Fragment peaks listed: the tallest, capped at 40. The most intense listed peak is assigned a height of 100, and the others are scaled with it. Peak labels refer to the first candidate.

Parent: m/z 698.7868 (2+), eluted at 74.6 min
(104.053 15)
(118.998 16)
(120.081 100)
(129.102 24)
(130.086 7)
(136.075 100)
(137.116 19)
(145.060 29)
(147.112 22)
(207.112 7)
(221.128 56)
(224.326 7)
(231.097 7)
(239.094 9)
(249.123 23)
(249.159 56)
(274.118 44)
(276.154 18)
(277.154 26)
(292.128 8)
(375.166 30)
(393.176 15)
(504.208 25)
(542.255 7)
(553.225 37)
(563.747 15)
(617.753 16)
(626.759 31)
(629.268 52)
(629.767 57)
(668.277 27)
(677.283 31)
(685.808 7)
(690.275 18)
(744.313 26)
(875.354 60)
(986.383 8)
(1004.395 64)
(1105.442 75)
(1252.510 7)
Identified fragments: 104.053 [Imm-M], 120.081 [Imm-F], 129.102 [y1-H2O+], 130.086 [y1-NH3+], 145.060 [b1+], 147.112 [y1+], 221.128 [int FT-CO], 231.097 [int TE], 249.123 [int FT], 274.118 [b2-H2O+], 276.154 [y2+], 292.128 [b2+], 375.166 [b3-H2O+], 393.176 [b3+], 504.208 [b4-H2O+], 542.255 [y4+], 553.225 [y9++], 617.753 [y10-H2O++], 626.759 [y10++], 690.275 [precursor-NH3++], 744.313 [y6+], 875.354 [y7+], 986.383 [y8-H2O+], 1004.395 [y8+], 1105.442 [y9+], 1252.510 [y10+]
Likeliest peptide: [Carbamyl]-TFTEMDSHEEK, 0.99
Backbone bonds with an ion: 8 of 10
From protein: Coatomer subunit delta (ARCN1, P48444)
Organism: Homo sapiens
Neutral mass: 1395.559 Da
Order not fixed by the main ion series: D6-S7, H8-E9

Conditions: The sample was obtained from Homo sapiens. Protease: trypsin. Fragmentation by HCD.